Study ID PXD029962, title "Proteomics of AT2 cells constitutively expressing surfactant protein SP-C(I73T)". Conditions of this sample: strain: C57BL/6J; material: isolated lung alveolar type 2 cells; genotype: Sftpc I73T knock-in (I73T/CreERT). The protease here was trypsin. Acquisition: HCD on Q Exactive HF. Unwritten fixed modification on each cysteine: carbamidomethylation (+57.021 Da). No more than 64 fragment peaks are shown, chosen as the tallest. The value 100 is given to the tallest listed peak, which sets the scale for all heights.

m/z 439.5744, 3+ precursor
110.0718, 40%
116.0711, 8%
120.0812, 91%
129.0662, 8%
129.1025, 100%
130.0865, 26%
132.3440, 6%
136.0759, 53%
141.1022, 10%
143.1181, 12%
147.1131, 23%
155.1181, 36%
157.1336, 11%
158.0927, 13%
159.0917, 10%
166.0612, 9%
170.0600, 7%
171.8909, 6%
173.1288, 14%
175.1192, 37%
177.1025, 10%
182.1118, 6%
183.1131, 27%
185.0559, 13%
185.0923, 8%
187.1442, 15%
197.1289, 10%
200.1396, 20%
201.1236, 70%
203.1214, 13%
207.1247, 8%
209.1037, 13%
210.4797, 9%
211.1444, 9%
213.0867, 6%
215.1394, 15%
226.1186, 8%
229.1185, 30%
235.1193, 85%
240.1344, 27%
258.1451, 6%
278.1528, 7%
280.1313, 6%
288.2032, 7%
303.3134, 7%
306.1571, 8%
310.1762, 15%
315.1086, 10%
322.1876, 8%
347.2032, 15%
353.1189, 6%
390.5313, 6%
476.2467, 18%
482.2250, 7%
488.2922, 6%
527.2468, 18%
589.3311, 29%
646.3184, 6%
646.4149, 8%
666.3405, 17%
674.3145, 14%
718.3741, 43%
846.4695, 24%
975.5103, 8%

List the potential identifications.
IDLEKELETAR (high)

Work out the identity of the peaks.
175.12 [y1], 347.20 [y3], 476.25 [y4], 589.33 [y5], 718.37 [y6], 846.47 [y7], 975.51 [y8], 229.12 [b2], 158.09 [y1-NH3], 201.12 [a2]

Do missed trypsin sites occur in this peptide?
1, on the C-terminal side of K5.

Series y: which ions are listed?
y1, y3, y4, y5, y6, y7 and y8.

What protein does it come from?
IQ domain-containing protein E (Iqce, Q6PCQ0), residues 436 to 446.

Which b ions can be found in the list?
b2.